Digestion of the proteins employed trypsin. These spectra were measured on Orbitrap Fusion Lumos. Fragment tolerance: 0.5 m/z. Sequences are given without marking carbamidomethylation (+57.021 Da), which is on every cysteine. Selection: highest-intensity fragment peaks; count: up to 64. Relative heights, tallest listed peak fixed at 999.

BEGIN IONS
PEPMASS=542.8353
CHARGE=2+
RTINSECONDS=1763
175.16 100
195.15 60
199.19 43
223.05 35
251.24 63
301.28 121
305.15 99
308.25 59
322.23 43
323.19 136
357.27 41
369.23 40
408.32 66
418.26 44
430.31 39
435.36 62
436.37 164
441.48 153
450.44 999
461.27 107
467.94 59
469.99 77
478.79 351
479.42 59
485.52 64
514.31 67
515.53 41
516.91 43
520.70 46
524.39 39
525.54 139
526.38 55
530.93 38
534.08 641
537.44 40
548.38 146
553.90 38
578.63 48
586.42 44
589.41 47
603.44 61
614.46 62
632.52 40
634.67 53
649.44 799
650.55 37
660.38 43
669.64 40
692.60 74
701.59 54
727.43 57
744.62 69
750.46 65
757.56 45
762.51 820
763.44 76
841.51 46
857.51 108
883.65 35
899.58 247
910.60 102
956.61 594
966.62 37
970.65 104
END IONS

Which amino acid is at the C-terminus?
R = arginine.

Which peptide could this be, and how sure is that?
KGHLTLLFR
ID confidence: 99%

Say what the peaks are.
  450.44 y7++
  762.51 y6
  649.44 y5
  534.08 prec-H2O++
  956.61 y8
  478.79 y8++
  899.58 y7
  436.37 b4
  441.48 y7-H2O++
  548.38 y4
  323.19 b3
  910.60 b8
  175.16 y1
  305.15 y2-NH3 or b3-H2O
  408.32 a4
  435.36 y3
  322.23 y2
  537.44 b5

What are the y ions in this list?
y1, y2, y3, y4, y5, y6, y7 and y8.